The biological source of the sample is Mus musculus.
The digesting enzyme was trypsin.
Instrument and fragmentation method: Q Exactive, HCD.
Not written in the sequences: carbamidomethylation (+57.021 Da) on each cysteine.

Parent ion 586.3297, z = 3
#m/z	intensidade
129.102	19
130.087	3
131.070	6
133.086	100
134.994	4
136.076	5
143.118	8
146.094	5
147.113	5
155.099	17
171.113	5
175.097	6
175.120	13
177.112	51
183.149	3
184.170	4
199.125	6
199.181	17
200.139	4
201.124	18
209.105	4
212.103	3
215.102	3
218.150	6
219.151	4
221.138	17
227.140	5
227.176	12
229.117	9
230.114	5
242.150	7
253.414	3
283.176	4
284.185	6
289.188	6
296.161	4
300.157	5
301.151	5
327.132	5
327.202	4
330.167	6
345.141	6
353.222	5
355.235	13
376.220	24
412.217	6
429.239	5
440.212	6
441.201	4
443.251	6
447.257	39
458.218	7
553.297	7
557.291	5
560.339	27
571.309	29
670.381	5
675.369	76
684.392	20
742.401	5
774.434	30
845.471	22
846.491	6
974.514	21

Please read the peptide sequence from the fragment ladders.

The precursor ion (m/z 586.3297, charge 3+) has a neutral mass of 1755.967 Da.

The y ladder begins at 19.018 (water plus a proton) and is read from the C-terminus:
y1 147.113: +128.095 = K
y2 218.150: +71.037 = A
y3 289.188: +71.038 = A
y4 376.220: +87.032 = S
y5 447.257: +71.037 = A
y6 560.339: +113.082 = L/I
y7 675.369: +115.030 = D
y8 774.434: +99.065 = V
y9 845.471: +71.037 = A
y10 974.514: +129.043 = E
Subtracting the last y ion from MH+: 782.46 = a gap of unknown composition

b fragments, read from the N-terminus, starting with one proton (1.007):
b2 227.176: +226.169 = a mass that would fit L/I + L/I
b3 355.235: +128.059 = Q
b5 571.309: +216.074 = maybe D + T, or E + S; order not shown
b6 684.392: +113.083 = L/I

Across the two ladders, b 684.392 to the complement of y 974.514: 99.08 = V

Sequence with mass gaps: [226.169]Q[216.074]LVEAVDLASAAK. L stands for leucine or isoleucine, which have the same mass.

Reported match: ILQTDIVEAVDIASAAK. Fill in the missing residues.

- IL: calculated 226.168, observed 226.169
- TD: calculated 216.075, observed 216.074
Peptide mass: 1755.962 Da (calculated).

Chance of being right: 0.99
Assigned peaks: 147.113 [y(1)], 218.150 [y(2)], 289.188 [y(3)], 376.220 [y(4)], 447.257 [y(5)], 560.339 [y(6)], 675.369 [y(7)], 774.434 [y(8)], 845.471 [y(9)], 974.514 [y(10)], 227.176 [b(2)], 355.235 [b(3)], 571.309 [b(5)], 684.392 [b(6)], 129.102 [y(1)-H2O], 130.087 [y(1)-NH3], 200.139 [y(2)-H2O], 201.124 [y(2)-NH3], 553.297 [b(5)-H2O], 199.181 [a(2)], 143.118 [internal-AV-CO], 171.113 [internal-AV], 212.103 [internal-QT-H2O], 215.102 [internal-VD], 229.117 [internal-DI], 230.114 [internal-QT], 242.150 [internal-LQ], 300.157 [internal-VEA], 301.151 [internal-ASAA], 327.132 [internal-QTD-H2O], 330.167 [internal-TDI], 345.141 [internal-QTD]